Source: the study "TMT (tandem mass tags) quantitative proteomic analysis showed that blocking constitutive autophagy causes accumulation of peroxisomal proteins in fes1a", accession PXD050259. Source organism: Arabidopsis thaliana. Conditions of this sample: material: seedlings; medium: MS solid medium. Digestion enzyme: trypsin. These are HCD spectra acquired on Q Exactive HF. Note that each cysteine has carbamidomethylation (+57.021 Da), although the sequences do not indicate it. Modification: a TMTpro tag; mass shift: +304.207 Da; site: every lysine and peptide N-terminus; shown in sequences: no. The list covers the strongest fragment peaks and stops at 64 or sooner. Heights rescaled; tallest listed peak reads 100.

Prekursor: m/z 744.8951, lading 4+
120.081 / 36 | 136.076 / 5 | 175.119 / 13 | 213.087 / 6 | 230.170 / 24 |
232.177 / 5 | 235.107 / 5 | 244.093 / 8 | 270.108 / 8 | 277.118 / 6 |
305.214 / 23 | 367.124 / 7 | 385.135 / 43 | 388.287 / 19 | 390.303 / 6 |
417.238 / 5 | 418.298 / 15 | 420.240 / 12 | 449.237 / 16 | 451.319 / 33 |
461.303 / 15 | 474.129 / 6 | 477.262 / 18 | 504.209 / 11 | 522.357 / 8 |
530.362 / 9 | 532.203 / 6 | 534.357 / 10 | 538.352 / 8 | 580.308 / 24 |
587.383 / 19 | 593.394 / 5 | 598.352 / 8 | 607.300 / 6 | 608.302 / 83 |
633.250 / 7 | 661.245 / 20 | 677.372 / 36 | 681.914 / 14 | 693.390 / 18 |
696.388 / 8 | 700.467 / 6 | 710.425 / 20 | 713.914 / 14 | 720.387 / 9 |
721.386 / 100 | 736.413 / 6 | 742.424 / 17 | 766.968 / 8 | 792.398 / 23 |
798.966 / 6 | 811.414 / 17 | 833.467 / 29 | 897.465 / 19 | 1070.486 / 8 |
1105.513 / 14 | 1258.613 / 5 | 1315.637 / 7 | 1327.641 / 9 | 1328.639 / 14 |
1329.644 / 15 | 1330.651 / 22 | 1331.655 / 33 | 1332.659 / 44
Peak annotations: 451.32 y1, 598.35 y2, 897.47 y5, 449.24 y5^2, 713.91 y7^2, 742.42 y8^2, 798.97 y9^2, 720.39 y14^3, 420.24 b1, 477.26 b2, 608.30 b3, 721.39 b4, 534.36 y2-64, 736.41 y4-64, 833.47 y5-64, 417.24 y5-64^2, 681.91 y7-64^2, 710.43 y8-64^2, 766.97 y9-64^2, 580.31 a3, 693.39 a4, 587.38 internal GPK, 700.47 internal LGPK, 120.08 Imm-F, 305.21 cleaved tag
Best candidate: DGMLPNGDFELGPKPSDM(+15.99)K
Estimated confidence: 0.99
Calculated monoisotopic mass: 2975.5554 Da; Error: -1.4 ppm; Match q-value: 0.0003; Order not shown by the fragments: N6-E10, P13-K14, P15-D17
Apparently also in the isolation window: LYDDLNAGFR, 2+, precursor 744.39. Ions: 175.12 y1, 677.37 y6, 696.39 b3, 792.40 y7, 811.41 b4, 1070.49 y9